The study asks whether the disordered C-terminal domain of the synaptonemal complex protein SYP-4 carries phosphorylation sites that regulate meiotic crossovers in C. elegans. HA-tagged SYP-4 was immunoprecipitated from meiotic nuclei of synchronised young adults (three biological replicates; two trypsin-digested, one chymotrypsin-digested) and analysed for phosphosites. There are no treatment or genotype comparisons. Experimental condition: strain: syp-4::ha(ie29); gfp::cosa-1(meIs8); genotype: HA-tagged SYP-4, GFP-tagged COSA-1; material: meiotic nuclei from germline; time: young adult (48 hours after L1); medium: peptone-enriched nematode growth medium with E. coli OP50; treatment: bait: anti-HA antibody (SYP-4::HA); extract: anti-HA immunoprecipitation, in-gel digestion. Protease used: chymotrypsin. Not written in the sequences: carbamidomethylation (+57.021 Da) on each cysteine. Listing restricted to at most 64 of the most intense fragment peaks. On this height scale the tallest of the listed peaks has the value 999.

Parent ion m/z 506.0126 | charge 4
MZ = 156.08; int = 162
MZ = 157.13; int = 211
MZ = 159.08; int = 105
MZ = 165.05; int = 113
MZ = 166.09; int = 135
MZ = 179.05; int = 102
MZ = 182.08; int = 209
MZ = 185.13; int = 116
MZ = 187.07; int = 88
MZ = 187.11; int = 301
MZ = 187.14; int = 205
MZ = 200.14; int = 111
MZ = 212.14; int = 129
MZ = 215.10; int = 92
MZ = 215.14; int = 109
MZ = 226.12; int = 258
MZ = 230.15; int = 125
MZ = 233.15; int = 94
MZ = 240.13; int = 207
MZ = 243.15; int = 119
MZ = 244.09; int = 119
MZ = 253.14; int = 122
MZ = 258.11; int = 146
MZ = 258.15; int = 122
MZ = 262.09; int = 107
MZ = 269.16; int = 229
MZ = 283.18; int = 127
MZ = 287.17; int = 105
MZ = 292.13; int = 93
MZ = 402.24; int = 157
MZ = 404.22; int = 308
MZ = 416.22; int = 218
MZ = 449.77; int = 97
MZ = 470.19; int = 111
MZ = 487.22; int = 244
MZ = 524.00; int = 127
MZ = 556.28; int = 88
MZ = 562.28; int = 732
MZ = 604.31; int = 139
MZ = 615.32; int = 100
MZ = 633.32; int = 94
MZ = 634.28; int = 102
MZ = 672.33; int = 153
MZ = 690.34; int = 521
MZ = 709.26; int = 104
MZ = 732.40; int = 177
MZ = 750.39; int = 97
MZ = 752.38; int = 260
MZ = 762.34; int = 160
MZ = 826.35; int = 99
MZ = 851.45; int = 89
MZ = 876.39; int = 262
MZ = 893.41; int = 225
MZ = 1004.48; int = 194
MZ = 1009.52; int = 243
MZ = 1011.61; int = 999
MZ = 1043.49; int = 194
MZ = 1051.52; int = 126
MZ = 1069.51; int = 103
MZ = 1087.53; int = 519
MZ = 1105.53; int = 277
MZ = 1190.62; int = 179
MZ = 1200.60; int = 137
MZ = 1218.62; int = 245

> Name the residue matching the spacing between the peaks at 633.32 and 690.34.
Between the peaks lies a gap of 57.02, matching glycine (G), for which the residue mass is 57.02.

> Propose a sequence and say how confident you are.
KNEDFQNKTIIGAGTKEQ, probability 99%

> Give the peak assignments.
562.28 is y5 | 690.34 is y7 | 404.22 is y3 | 1105.53 is b9 | 876.39 is b7 | 226.12 is b2-17 | 1218.62 is b10 | 487.22 is b4 | 269.16 is int. GTK-18 | 416.22 is int. GTKE | 1004.48 is b8 | 1190.62 is a10 | 762.34 is b6 | 672.33 is y7-18 | 258.11 is y2-18 | 1200.60 is b10-18 | 253.14 is y4(2+) | 243.15 is b2 | 470.19 is b4-17 | 287.17 is int. GTK | 634.28 is b5 | 615.32 is y6-18 | 633.32 is y6

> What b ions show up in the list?
b2, b4, b5, b6, b7, b8, b9 and b10.

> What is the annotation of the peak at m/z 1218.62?
m/z 1218.62 is b10: the first 10 residues (KNEDFQNKTI), charge 1+.

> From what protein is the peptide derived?
Probable U3 small nucleolar RNA-associated protein 11 (C16C10.2, Q09462), residues 175 to 192.

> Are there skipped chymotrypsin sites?
Yes; the enzyme missed 1, after F5.